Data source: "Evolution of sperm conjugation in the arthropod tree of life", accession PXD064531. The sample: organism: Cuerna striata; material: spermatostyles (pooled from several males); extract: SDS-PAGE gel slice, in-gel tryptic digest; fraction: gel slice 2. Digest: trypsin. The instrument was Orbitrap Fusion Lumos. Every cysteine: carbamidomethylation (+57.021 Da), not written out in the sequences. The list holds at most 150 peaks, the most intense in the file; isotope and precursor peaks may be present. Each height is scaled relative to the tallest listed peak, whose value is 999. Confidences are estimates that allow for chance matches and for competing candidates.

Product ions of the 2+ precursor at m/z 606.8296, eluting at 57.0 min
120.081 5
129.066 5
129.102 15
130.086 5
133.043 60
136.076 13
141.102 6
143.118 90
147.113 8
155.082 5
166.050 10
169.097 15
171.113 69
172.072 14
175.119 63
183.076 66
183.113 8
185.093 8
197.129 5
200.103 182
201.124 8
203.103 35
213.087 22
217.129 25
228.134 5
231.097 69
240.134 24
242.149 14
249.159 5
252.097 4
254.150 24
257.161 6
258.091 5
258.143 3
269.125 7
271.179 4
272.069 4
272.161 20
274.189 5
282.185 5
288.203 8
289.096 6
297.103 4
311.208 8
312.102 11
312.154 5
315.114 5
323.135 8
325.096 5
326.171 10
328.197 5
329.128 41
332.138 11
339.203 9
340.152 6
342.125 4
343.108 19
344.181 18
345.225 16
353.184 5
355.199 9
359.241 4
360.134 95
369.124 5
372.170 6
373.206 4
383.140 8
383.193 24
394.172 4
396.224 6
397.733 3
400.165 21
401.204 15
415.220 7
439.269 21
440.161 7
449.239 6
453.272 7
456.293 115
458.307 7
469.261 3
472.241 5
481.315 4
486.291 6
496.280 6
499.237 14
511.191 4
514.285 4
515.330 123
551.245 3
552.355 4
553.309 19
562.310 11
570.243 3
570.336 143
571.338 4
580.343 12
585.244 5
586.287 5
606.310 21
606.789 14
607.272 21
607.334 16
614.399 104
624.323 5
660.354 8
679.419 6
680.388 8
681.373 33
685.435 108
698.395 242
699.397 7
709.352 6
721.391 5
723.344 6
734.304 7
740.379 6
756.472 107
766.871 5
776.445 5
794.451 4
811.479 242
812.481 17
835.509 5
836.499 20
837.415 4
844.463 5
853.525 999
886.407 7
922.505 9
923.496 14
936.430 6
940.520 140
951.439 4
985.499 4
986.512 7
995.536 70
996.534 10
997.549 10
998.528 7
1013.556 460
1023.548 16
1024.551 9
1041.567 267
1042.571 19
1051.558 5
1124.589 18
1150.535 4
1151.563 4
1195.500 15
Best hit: AQCPAAVGLAVR
Confidence: confident, 99%
Also possible: nothing close
Chemical formula: C51H89N17O15S; Calculated mass: 1211.6445 Da; Share of listed intensity explained: 52%; Cleavages seen: 10 of 11
Annotation: 175.12 (y1) | 274.19 (y2) | 345.23 (y3) | 458.31 (y4) | 515.33 (y5) | 614.40 (y6) | 685.44 (y7) | 756.47 (y8) | 853.53 (y9) | 1013.56 (y10) | 200.10 (b2) | 360.13 (b3) | 257.16 (y2-NH3) | 328.20 (y3-NH3) | 836.50 (y9-NH3) | 1124.59 (y11-NH3) | 183.08 (b2-NH3) | 342.13 (b3-H2O) | 343.11 (b3-NH3) | 440.16 (b4-NH3) | 332.14 (a3) | 141.10 (PA-CO internal) | 169.10 (PA internal) | 228.13 (AVG internal) | 240.13 (PAA internal) | 242.15 (AAV internal) | 258.09 (CP internal) | 289.10 (QC internal) | 329.13 (CPA internal) | 339.20 (PAAV internal) | 396.22 (PAAVG internal) | 400.17 (CPAA internal) | 133.04 (imm C(cam))
Further peaks fit a co-eluting peptide: AVTELQNPALR [z=2] - 171.11 (b2) | 272.16 (b3) | 288.20 (y2) | 359.24 (y3) | 401.20 (b4) | 456.29 (y4) | 514.29 (b5) | 570.34 (y5) | 698.40 (y6) | 811.48 (y7) | 940.52 (y8) | 1041.57 (y9)